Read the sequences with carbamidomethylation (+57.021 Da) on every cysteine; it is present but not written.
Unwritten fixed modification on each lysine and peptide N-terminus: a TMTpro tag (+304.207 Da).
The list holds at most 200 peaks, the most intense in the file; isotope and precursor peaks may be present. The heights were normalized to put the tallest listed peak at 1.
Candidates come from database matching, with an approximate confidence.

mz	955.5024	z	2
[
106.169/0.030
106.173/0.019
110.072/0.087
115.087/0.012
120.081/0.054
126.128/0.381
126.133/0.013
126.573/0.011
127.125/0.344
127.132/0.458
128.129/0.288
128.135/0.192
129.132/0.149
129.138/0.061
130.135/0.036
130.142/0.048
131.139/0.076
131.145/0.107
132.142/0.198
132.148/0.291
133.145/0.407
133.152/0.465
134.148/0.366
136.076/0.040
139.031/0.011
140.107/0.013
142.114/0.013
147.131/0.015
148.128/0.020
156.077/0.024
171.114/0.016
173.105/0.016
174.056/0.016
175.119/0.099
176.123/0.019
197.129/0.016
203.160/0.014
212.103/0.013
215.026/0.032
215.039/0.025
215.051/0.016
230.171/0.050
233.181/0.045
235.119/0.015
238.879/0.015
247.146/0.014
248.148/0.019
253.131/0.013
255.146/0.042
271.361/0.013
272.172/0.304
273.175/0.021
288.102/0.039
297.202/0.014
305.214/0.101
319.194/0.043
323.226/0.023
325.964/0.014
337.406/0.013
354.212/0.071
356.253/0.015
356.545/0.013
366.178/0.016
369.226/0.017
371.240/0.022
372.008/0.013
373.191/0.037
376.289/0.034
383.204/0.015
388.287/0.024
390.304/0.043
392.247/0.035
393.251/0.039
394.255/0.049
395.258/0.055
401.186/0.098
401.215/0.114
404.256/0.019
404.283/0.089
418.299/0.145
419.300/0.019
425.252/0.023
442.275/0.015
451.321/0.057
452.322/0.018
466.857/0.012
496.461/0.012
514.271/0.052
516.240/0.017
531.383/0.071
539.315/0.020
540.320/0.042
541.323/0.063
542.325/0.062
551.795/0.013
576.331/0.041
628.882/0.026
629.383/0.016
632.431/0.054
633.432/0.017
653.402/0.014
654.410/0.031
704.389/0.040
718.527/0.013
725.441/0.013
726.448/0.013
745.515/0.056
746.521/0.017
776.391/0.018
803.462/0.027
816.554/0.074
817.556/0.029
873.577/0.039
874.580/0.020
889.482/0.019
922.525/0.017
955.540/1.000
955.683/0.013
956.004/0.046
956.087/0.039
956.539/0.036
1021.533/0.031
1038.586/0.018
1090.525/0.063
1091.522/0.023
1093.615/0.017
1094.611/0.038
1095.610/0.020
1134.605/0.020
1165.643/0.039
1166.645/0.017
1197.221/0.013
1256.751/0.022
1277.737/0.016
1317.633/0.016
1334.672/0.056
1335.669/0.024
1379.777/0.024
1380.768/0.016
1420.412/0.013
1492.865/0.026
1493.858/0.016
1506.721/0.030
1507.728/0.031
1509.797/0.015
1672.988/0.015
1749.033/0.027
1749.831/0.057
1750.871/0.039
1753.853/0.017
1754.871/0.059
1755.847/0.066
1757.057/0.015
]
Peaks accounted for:
175.119 y1+
272.172 y2+
401.215 y3+
516.240 y4+
776.391 y6+
889.482 y7+
1334.672 y10+
1506.721 y12+
404.283 b1+
576.331 b3+
704.389 b4+
803.462 b5+
1021.533 b6+
1134.605 b7+
1509.797 b10+
255.146 y2-NH3+
383.204 y3-H2O+
1090.525 y8-NH3+
1317.633 y10-NH3+
376.289 a1+
120.081 immonium F
305.214 intact tag
126.128 reporter
126.133 reporter
127.125 reporter
127.132 reporter
128.129 reporter
128.135 reporter
129.132 reporter
129.138 reporter
130.135 reporter
130.142 reporter
131.139 reporter
131.145 reporter
132.142 reporter
132.148 reporter
133.145 reporter
133.152 reporter
134.148 reporter
176.123 y1+ isotope
273.175 y2+ isotope
1091.522 y8-NH3+ isotope
1335.669 y10+ isotope
1507.728 y12+ isotope
ID: VGDQVW[Dioxidation]LFIDEPR [probable]
Modified residues: dioxidation on W6
Elemental formula: C81[13C]7H133N19[15N]2O26
Calculated monoisotopic mass: 1908.9906 Da
Precursor error: -0.2 ppm
Bond coverage: 10 of 12
From protein: Alanine--tRNA ligase, cytoplasmic (AARS1, P49588)
Location: 585-597
Organism: Homo sapiens
Residues the ladder does not order: G2-D3, F8-I9

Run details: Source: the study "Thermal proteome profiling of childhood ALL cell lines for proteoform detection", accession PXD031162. This one is from Homo sapiens. Sample details: material: cells; health: childhood B cell precursor acute lymphoblastic leukemia; extract: soluble protein after heat treatment; fraction: 55. Proteolysis: trypsin. Instrument and fragmentation method: Q Exactive HF, HCD.